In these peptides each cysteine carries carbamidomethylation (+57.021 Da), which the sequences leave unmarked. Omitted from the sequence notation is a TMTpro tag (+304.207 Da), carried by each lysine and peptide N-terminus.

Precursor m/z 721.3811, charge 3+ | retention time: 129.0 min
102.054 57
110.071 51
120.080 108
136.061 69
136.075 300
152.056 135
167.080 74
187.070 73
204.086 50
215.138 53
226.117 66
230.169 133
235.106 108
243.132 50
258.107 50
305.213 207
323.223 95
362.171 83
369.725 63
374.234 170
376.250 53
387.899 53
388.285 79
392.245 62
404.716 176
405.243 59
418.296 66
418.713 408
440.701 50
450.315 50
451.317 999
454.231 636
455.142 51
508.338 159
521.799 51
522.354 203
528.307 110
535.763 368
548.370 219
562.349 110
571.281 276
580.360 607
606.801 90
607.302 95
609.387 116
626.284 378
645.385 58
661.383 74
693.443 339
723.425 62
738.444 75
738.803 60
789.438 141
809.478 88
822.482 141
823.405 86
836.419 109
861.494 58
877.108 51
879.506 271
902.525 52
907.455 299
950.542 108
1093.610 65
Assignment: S[Phospho]PGPLAYAAAGELEK (high, 95%)
Molecular formula: C82[13C]14H155N18[15N]4O31P
Mass error: -4.7 ppm
Explained intensity: 48%
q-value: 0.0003
Precursor neutral mass: 2161.121 Da
Identified fragments:
y1 451.317
y2 580.360
b3 626.284
y3 693.443
immonium Y 136.075
b6 907.455
y5 879.506
cleaved tag 305.213
y4 822.482
y2-18 562.349
b3-98 528.307
b5 836.419
internal-AY 235.106
y6 950.542
b6-98 809.478
b5-98 738.444
internal-GE 187.070
y5-18 861.494
immonium E 102.054
internal-EL-28 215.138
internal-EL 243.132
internal-AGE 258.107

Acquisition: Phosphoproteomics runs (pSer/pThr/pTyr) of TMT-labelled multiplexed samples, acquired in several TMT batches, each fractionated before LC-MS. Sample details: fraction: 1. Cleaved with trypsin. Fragmentation method: HCD.